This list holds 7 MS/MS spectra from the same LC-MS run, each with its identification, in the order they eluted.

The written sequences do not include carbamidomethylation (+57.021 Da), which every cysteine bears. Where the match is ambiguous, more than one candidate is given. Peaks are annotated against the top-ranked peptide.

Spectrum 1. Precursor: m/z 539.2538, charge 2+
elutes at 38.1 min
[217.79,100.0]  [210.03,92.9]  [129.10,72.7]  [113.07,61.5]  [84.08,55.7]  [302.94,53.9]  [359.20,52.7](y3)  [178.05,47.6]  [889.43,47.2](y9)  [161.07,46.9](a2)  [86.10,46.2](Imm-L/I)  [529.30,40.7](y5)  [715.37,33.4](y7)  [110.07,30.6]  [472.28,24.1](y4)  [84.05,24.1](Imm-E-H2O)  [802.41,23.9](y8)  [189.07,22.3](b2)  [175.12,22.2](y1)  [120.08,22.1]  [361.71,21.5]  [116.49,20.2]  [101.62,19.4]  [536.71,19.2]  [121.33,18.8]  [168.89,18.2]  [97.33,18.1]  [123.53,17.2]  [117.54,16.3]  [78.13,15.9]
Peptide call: GMSSGEGLPSR
Probability correct: 0.99
Error: +0.9 ppm | From protein: Threonine aspartase 1 (TASP1, Q9H6P5) | Neutral mass: 1076.493 Da | Order not fixed by the main ion series: G1-M2, G5-E6, P9-S10

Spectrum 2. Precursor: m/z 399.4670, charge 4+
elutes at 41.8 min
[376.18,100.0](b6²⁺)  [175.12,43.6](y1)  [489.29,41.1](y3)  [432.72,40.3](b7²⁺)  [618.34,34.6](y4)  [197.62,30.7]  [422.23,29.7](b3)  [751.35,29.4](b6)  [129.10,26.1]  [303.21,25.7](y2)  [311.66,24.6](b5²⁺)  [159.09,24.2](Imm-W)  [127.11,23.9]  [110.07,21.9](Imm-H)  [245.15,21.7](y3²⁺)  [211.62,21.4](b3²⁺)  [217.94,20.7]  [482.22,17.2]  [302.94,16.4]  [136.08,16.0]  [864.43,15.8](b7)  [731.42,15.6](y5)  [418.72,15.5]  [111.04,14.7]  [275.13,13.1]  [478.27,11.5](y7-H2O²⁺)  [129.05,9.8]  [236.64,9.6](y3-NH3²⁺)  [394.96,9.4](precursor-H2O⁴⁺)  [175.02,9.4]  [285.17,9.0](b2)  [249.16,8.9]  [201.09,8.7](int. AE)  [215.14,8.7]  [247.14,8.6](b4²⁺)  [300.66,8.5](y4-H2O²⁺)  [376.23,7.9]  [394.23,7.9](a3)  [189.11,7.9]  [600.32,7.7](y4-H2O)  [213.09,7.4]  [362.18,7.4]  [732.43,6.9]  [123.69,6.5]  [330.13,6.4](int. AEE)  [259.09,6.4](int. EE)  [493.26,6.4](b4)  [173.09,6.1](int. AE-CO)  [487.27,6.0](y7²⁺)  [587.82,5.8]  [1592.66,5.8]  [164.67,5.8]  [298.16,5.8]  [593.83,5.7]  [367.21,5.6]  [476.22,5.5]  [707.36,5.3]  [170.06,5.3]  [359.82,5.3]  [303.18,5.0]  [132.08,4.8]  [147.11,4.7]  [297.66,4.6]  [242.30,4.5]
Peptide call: RQHAEELLEWKR
Probability correct: 0.99
Error: +0.8 ppm | From protein: Centrosome-associated protein 350 (CEP350, Q5VT06) | Neutral mass: 1593.839 Da | Order not fixed by the main ion series: R1-Q2

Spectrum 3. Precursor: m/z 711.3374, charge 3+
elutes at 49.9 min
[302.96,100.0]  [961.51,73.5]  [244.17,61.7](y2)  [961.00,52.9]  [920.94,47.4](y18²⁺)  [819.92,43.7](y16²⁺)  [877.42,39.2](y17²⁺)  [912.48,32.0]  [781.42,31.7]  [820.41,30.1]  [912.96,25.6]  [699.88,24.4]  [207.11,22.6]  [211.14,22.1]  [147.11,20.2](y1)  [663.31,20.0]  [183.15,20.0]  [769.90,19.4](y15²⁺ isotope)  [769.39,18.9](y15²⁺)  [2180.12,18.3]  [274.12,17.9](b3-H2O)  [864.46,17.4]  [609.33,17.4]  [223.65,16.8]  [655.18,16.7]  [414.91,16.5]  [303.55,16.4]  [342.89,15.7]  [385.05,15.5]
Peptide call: GSFSDTGLGDGKMKSDSFAPK
Probability correct: 0.90
Error: +0.6 ppm | From protein: Thyroid hormone receptor-associated protein 3 (THRAP3, Q9Y2W1) | Neutral mass: 2130.990 Da | Order not fixed by the main ion series: G1-F3, G7-A19

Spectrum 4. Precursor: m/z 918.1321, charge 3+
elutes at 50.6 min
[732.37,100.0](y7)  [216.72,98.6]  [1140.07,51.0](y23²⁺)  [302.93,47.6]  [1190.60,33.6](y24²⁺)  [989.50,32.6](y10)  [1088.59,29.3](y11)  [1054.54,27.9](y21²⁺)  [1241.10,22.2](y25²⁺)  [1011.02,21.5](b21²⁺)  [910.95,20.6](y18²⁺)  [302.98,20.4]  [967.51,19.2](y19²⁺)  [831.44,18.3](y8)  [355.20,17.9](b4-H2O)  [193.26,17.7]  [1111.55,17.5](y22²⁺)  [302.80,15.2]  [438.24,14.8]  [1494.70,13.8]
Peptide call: GLTTTGNSSLNSTSNTKVSAVPTNMAAK
Probability correct: 0.90
Error: +1.3 ppm | From protein: Zinc finger RNA-binding protein (ZFR, Q96KR1) | Neutral mass: 2751.374 Da | Order not fixed by the main ion series: G1-T3, N11-K17, S19-A20, P22-K28

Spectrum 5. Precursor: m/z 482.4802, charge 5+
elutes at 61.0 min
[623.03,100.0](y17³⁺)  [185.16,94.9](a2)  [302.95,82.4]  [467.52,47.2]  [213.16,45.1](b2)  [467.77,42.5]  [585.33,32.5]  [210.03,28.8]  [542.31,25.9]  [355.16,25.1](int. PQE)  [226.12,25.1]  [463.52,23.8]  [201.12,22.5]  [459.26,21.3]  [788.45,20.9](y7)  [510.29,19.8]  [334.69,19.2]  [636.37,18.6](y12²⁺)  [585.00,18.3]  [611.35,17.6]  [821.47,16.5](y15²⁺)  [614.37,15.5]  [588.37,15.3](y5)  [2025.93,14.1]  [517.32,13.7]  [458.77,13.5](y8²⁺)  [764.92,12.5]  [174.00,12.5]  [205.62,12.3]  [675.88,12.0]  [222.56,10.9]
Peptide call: LVESLPQEIKANVAKAEAEKIK
Probability correct: 0.90
Error: -1.7 ppm | From protein: Large ribosomal subunit protein bL12m (MRPL12, P52815) | Neutral mass: 2407.365 Da | Order not fixed by the main ion series: L1-V2, E3-L5, P6-Q7, E8-K10, A11-A14, A16-E17, A18-K22

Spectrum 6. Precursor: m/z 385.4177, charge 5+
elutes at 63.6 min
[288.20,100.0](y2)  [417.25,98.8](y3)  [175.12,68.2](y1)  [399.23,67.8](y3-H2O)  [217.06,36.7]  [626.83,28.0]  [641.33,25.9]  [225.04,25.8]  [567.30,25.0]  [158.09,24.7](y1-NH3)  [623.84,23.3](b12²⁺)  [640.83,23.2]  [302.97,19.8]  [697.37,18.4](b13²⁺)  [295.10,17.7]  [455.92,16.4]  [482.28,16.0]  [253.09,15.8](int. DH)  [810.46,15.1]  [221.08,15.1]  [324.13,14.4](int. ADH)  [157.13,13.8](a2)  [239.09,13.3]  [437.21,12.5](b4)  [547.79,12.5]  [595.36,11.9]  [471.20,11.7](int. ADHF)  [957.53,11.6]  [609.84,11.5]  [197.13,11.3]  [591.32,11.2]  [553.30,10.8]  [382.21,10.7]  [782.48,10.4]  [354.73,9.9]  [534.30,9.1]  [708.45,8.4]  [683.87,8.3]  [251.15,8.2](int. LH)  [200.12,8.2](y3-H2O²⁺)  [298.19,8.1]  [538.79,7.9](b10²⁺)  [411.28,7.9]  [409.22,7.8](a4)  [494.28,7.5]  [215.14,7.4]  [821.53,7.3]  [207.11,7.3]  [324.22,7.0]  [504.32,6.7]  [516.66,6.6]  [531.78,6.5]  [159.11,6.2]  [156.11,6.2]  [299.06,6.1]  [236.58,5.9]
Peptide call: LADHFGGKLHLGFIEIR
Probability correct: 0.90
Error: -0.3 ppm | From protein: Putative RNA-binding protein Luc7-like 2 (LUC7L2, Q9Y383) | Neutral mass: 1922.052 Da | Order not fixed by the main ion series: L1-H4, F5-H10, L11-G12

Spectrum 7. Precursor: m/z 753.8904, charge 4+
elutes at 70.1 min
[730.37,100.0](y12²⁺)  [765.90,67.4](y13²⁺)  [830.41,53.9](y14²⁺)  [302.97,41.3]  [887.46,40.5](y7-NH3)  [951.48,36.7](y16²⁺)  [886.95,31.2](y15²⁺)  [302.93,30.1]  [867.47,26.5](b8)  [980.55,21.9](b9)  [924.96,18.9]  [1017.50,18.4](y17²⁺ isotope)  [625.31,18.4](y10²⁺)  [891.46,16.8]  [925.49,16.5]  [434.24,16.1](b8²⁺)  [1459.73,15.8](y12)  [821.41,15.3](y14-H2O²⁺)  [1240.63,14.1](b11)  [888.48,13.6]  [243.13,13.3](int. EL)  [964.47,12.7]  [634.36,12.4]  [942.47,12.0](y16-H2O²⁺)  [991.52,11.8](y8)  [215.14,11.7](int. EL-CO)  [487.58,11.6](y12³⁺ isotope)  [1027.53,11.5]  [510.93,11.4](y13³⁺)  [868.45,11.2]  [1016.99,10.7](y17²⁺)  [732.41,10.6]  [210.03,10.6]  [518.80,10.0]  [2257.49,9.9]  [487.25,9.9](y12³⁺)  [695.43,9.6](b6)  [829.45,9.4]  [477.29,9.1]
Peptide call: PGKLLWGDIMELEAPLEESESQKKER
Probability correct: 0.90
Error: +1.7 ppm | From protein: ATP-dependent RNA helicase DDX50 (DDX50, Q9BQ39) | Neutral mass: 3011.532 Da | Order not fixed by the main ion series: P1-W6, G7-D8, P15-L16, S19-R26

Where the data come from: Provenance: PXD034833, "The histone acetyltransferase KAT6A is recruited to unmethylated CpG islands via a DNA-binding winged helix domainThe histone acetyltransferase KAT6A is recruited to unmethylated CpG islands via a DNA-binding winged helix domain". The sample comes from Homo sapiens. Affinity purification–mass spectrometry to identify interaction partners of the histone acetyltransferase KAT6A. FLAG-HA-tagged wild-type KAT6A, a winged helix WH1 KQ-AA DNA-binding mutant and a FLAG-HA-GFP control were stably expressed in HEK293 cells and immunoprecipitated, in biological triplicates. The sample: strain: HEK293; material: cells; extract: FLAG immunoprecipitation. The digesting enzyme was trypsin. Acquisition: HCD on Q Exactive HF.